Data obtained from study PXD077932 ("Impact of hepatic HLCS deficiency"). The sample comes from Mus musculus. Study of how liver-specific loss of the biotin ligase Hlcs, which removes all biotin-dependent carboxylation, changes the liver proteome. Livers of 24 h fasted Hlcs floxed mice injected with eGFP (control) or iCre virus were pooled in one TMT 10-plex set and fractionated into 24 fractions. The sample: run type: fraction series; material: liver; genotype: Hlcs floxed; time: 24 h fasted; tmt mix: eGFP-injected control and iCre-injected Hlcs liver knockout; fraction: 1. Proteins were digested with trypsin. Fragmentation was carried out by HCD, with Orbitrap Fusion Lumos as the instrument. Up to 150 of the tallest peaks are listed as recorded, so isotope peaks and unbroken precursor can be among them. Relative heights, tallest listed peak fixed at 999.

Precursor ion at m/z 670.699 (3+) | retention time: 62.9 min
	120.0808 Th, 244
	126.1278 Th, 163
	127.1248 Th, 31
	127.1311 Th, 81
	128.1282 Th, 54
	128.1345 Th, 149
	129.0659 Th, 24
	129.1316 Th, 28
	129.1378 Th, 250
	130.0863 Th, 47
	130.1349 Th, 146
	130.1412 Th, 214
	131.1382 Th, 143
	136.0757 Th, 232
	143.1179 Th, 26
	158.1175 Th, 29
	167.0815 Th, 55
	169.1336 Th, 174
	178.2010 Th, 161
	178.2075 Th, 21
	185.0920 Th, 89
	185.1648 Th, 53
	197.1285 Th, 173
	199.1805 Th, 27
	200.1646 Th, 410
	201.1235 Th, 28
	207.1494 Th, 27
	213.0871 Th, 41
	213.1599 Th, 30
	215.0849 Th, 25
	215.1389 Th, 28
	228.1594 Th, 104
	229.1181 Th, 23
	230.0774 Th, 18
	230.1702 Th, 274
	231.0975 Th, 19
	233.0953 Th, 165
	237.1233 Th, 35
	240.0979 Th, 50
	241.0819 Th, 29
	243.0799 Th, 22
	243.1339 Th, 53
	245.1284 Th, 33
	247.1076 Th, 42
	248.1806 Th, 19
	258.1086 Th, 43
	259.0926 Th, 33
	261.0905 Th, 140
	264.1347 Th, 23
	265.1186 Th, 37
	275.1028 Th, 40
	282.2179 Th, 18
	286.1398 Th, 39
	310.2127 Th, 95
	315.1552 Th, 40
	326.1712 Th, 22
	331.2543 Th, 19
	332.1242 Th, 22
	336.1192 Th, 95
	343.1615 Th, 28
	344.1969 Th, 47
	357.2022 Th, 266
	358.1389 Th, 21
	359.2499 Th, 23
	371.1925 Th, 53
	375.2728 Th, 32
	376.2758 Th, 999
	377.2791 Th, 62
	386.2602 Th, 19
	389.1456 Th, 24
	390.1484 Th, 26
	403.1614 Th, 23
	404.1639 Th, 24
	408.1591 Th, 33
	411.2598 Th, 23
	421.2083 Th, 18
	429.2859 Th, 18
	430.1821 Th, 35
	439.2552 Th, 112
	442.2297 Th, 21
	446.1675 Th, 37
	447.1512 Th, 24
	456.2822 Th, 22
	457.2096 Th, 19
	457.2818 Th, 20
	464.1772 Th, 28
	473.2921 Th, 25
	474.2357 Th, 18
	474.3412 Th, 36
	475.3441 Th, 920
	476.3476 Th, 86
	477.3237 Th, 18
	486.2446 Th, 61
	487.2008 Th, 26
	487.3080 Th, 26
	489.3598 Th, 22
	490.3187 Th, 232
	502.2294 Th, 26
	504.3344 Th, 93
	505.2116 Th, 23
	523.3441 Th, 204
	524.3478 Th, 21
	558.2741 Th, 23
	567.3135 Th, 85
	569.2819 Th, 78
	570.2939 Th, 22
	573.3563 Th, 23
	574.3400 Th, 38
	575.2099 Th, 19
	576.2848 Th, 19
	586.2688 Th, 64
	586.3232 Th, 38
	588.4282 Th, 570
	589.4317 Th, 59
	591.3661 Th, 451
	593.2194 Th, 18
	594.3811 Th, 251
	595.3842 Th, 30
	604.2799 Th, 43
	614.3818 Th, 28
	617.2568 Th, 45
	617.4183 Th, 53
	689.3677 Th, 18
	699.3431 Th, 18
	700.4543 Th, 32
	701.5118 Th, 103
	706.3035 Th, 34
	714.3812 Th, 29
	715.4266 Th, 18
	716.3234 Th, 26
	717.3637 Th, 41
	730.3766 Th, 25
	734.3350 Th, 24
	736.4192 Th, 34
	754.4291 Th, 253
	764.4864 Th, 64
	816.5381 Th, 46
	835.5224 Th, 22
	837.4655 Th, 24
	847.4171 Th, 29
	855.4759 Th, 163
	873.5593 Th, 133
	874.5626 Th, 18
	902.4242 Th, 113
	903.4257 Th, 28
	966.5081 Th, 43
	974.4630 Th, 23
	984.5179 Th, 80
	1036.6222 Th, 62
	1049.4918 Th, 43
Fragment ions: 376.2758 y1 +K[TMT6plex], 475.3441 y2 +V, 588.4282 y3 +L, 701.5118 y4 +I, 816.5381 y5 +D, 873.5593 y6 +G, 1036.6222 y7 +Y, 261.0905 b2 +EM, 408.1591 b3 +F, 505.2116 b4 +P, 604.2799 b5 +V, 717.3637 b6 +I, 974.4630 b8 +EQ, 359.2499 y1-NH3, 243.0799 b2-H2O, 390.1484 b3-H2O, 487.2008 b4-H2O, 586.2688 b5-H2O, 233.0953 a2, 576.2848 a5, 689.3677 a6, 286.1398 int(GDI), 310.2127 int(PVI), 336.1192 int(YGD), 344.1969 int(FPV), 371.1925 int(IEQ), 439.2552 int(PVIE), 457.2818 int(FPVI), 464.1772 int(QYGD), 567.3135 int(PVIEQ), 730.3766 int(PVIEQY), 120.0808 Imm-F, 136.0757 Imm-Y, 230.1702 tag ion, 126.1278 tag reporter, 127.1248 tag reporter, 127.1311 tag reporter, 128.1282 tag reporter, 128.1345 tag reporter, 129.1316 tag reporter, 129.1378 tag reporter, 130.1349 tag reporter, 130.1412 tag reporter, 131.1382 tag reporter, 377.2791 y1 13C, 476.3476 y2 13C, 589.4317 y3 13C, 874.5626 y6 13C
Peptide call: EMFPVIEQYGDILVK[TMT6plex] 99%
Formula: C91[13C]4H149N18[15N]O26S | Calculated monoisotopic mass: 2009.0746 Da | Bonds covered: 12 of 14